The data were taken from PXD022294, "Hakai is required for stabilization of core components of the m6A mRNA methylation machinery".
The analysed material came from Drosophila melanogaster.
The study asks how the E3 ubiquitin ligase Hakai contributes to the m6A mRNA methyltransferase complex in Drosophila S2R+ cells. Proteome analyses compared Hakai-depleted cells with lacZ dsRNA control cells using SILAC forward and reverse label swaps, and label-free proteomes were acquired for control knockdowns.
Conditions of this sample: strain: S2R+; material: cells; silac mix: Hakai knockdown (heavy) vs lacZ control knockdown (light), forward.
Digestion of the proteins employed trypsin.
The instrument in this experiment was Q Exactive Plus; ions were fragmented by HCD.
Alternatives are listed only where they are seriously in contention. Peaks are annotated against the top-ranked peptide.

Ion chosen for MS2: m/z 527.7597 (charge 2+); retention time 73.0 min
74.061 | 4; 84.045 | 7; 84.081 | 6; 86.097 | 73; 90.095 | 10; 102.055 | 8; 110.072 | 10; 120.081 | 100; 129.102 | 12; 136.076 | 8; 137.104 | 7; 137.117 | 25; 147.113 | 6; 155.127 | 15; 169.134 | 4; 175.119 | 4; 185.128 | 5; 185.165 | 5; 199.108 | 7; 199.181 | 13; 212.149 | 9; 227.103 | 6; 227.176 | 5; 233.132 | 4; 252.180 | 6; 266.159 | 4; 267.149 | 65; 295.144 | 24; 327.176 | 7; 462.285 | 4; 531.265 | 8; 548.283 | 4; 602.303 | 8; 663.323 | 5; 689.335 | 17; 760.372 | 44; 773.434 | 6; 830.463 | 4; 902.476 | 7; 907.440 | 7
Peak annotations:
y1 +K(+8): 155.127
y2 +G: 212.149
y3 +D: 327.176
y5 +GF: 531.265
y6 +A: 602.303
y7 +S: 689.335
y8 +A: 760.372
y9 +F: 907.440
b2 +FF: 295.144
y1-H2O: 137.117
a2: 267.149
Imm-F: 120.081
ID: FFASAGFDGK(+8) - 0.99
Formula: C44[13C]6H67N9[15N]2O14
Error: +3.6 ppm
Explained intensity: 57%
Stretches of unproven order: G6-F7